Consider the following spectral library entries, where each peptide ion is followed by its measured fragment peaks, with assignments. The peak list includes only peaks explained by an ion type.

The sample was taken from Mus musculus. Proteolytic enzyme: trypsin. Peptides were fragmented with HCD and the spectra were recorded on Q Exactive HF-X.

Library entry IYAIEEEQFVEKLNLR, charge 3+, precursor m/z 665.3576
```text
• {175.119, 53} y1
• {249.160, 100} a2
• {277.155, 60} b2
• {314.171, 8} AIE internal
• {348.192, 26} b3
• {402.250, 11} y3
• {515.330, 14} y4
• {643.429, 20} y5
• {702.880, 20} y11²⁺
• {767.401, 37} y12²⁺
• {772.464, 31} y6
• {859.460, 50} y14²⁺
• {1018.617, 31} y8
• {1146.663, 17} y9
• {1275.701, 12} y10
• {1404.737, 8} y11
• {1533.783, 7} y12
```
Posterior probability: 0.99

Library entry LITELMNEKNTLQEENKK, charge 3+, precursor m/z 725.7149
```text
• {199.181, 100} a2
• {227.175, 30} b2
• {344.182, 19} ITE internal
• {389.251, 9} y3
• {457.272, 7} b4
• {518.292, 7} y4
• {647.342, 13} y5
• {737.876, 19} y12²⁺
• {775.395, 18} y6
• {859.940, 30} y14²⁺
• {966.476, 23} y16-NH3²⁺
• {974.986, 94} y16²⁺
• {1031.535, 11} y17²⁺
• {1103.566, 15} y9
• {1231.661, 7} y10
• {1360.694, 3} y11
• {1474.734, 5} y12
```
Posterior probability: 0.99

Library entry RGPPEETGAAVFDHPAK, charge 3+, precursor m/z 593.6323
```text
• {129.102, 100} y1-H2O
• {147.113, 18} y1
• {200.103, 12} GAA internal
• {230.114, 7} TGA internal
• {301.151, 8} TGAA internal
• {315.202, 29} y3
• {375.183, 13} b7-H2O²⁺
• {400.160, 10} FDH internal
• {403.692, 21} b8-H2O²⁺
• {452.262, 19} y4
• {537.279, 46} b5
• {666.319, 27} b6
• {714.357, 46} y6
• {813.425, 25} y7
• {824.389, 33} b8
• {884.461, 20} y8
• {895.425, 25} b9
• {938.468, 7} y9-NH3
• {955.500, 5} y9
• {966.463, 24} b10
• {1012.522, 8} y10
• {1065.535, 4} b11
• {1113.566, 3} y11
• {1327.621, 3} b13
```
Posterior probability: 0.99

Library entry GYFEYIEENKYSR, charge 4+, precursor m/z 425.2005
```text
• {120.081, 70} imm. F
• {136.076, 100} imm. Y
• {175.119, 18} y1
• {193.097, 35} a2
• {221.092, 12} b2
• {249.123, 11} FE-CO internal
• {262.150, 20} y2
• {277.118, 20} FE internal
• {311.138, 7} YF internal
• {334.179, 8} y5²⁺
• {368.161, 11} b3
• {389.695, 9} y6-H2O²⁺
• {454.217, 31} y7-H2O²⁺
• {463.222, 15} y7²⁺
• {497.202, 7} b4
• {519.764, 8} y8²⁺
• {553.310, 10} y4
• {601.295, 3} y9²⁺
• {650.327, 3} y5-NH3
• {667.351, 14} y5
• {779.370, 2} y6-NH3
• {796.396, 11} y6
• {908.411, 2} y7-NH3
• {925.437, 11} y7
• {1038.512, 2} y8
```
Posterior probability: 0.99